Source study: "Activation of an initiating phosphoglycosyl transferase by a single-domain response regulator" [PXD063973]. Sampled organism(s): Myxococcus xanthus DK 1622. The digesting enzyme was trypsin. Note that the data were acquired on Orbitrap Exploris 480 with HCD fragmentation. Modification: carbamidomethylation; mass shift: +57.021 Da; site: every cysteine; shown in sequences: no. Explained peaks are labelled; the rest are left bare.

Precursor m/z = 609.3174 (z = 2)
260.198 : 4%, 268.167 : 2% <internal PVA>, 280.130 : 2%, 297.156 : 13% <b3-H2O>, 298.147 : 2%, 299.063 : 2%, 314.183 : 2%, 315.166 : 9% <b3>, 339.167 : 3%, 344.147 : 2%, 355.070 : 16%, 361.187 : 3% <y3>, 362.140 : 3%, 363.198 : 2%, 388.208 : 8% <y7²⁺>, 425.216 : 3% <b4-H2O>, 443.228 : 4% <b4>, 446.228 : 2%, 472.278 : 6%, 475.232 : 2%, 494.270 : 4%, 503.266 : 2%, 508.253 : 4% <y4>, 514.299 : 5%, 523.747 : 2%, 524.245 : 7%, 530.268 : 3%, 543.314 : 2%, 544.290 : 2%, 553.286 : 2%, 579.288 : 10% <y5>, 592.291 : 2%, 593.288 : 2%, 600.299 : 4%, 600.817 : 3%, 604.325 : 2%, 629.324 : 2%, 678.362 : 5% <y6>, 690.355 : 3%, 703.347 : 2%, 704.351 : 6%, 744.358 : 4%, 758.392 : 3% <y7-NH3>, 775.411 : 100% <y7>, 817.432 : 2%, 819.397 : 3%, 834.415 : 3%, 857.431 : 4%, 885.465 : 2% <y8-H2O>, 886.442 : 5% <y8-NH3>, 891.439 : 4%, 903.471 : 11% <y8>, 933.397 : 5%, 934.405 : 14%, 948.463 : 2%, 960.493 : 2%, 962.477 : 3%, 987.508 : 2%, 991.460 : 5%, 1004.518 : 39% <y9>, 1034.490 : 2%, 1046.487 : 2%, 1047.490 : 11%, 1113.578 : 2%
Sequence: NVTQPVAFDAR 99%
PTMs: none
Elemental formula: C53H84N16O17
Intensity explained: 56%
Protein match: YceI-like family protein (MXAN_4543, Q1D3R2)
Location: 109-119
Protein's organism: Myxococcus xanthus
Measured neutral mass: 1216.620 Da